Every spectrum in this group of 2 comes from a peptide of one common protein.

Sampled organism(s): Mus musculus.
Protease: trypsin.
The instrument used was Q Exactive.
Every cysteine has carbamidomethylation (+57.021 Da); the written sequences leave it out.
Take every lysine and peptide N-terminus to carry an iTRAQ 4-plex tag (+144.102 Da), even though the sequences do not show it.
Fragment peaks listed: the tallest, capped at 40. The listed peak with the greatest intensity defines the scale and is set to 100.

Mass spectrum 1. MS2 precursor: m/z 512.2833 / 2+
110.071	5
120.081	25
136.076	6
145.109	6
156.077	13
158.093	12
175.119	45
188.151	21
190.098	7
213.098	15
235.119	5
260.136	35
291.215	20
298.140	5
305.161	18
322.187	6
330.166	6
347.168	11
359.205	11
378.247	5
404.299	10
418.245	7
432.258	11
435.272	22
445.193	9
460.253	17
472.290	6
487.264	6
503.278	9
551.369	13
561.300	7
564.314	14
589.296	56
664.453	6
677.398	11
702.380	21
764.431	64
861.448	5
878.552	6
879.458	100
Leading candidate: DSLELFR - 0.99
Peak assignments: imm(F) at 120.081 | whole tag at 145.109 | y1-NH3 at 158.093 | y1 at 175.119 | b1 at 260.136 | y2-NH3 at 305.161 | y2 at 322.187 | int(SLE) at 330.166 | b2 at 347.168 | y3-NH3 at 418.245 | a3 at 432.258 | y3 at 435.272 | b3 at 460.253 | precursor-H2O 2+ at 503.278 | a4 at 561.300 | y4 at 564.314 | b4 at 589.296 | y5 at 677.398 | b5 at 702.380 | y6 at 764.431

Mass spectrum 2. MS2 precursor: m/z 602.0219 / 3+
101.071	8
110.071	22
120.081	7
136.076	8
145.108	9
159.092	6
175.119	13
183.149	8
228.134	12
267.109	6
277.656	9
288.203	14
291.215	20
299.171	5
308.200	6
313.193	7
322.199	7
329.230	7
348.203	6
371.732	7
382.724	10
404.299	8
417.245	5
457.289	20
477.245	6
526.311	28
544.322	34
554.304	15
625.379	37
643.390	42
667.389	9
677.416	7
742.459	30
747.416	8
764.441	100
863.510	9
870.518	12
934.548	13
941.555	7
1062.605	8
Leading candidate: ALQSVVQAVPLHELR - 0.99
Peak assignments: imm(Q) at 101.071 | imm(H) at 110.071 | whole tag at 145.108 | y1 at 175.119 | int(VQ) at 228.134 | int(HE) at 267.109 | y4 2+ at 277.656 | y2 at 288.203 | int(VQA) at 299.171 | b2 at 329.230 | int(PLH) at 348.203 | y6 2+ at 382.724 | y3 at 417.245 | b3 at 457.289 | int(PLHE) at 477.245 | b4-H2O at 526.311 | b4 at 544.322 | y4 at 554.304 | b5-H2O at 625.379 | b5 at 643.390 | y5 at 667.389 | b6 at 742.459 | y6-NH3 at 747.416 | y6 at 764.441 | y7 at 863.510 | b7 at 870.518 | y8 at 934.548 | b8 at 941.555 | y9 at 1062.605

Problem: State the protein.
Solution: 26S proteasome non-ATPase regulatory subunit 5 (Psmd5, Q8BJY1).

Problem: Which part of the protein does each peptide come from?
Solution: ALQSVVQAVPLHELR (24-38), DSLELFR (394-400).

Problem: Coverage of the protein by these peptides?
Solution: A total of 22 of 504 residues (4%).